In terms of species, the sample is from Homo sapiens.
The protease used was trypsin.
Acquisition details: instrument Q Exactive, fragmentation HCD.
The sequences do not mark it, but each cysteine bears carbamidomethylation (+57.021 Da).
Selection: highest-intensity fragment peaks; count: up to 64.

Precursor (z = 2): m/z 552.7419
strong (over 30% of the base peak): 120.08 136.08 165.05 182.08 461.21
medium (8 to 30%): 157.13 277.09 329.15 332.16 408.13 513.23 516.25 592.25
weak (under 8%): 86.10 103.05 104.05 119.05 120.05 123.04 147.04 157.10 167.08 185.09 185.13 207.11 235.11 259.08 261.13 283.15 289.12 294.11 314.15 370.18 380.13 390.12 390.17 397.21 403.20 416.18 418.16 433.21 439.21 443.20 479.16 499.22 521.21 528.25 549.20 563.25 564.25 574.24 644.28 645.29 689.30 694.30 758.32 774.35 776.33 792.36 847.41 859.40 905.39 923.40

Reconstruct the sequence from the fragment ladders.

The uncharged mass of the precursor at m/z 552.7419 (2+) is 1103.469 Da.

y series | from C-terminus | start H2O + H+ (19.018):
y1 182.08: +163.06 = Y
y2 329.15: +147.07 = F
y3 416.18: +87.03 = S
y4 513.23: +97.05 = P
y5 644.28: +131.05 = M
MH+ minus the last y ion: 460.20 = residues left unassigned

Stepping through the b ions from the N-terminus, beginning from a proton (1.007):
b2 185.13: +184.12 = a gap, perhaps A + L/I
b3 332.16: +147.03 = M(+15.99)
b4 461.21: +129.05 = E
b5 592.25: +131.04 = M
b6 689.30: +97.05 = P
b7 776.33: +87.03 = S
b8 923.40: +147.07 = F
How far from the last b ion to MH+ minus water? 163.07 = Y

Result: <184.12>M[Oxidation]EMPSFY, incomplete where a mass is shown.

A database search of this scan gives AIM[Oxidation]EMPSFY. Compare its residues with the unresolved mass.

184.12: AI, 184.121 by calculation
Total: 1103.467 Da calculated, 1103.469 Da from the precursor.

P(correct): 99%
Assigned peaks: y1 182.08; y2 329.15; y3 416.18; y4 513.23; y5 644.28; b2 185.13; b3 332.16; b4 461.21; b5 592.25; b6 689.30; b7 776.33; b8 923.40; b3-H2O 314.15; b4-CH4SO 397.21; b4-H2O 443.20; b5-CH4SO 528.25; b5-H2O 574.24; b7-H2O 758.32; b8-CH4SO 859.40; b8-H2O 905.39; a2 157.13; a4 433.21; a5 564.25; int. PS-CO 157.10; int. PS-H2O 167.08; int. PS 185.09; int. SF-CO 207.11; int. SF 235.11; int. M[Oxidation]E-H2O 259.08; int. IM[Oxidation] 261.13; int. M[Oxidation]E 277.09; int. M[Oxidation]EM-H2O 390.12; int. IM[Oxidation]E 390.17; int. M[Oxidation]EM 408.13; int. IM[Oxidation]EM 521.21; L/I immonium 86.10; M immonium 104.05; F immonium 120.08; Y immonium 136.08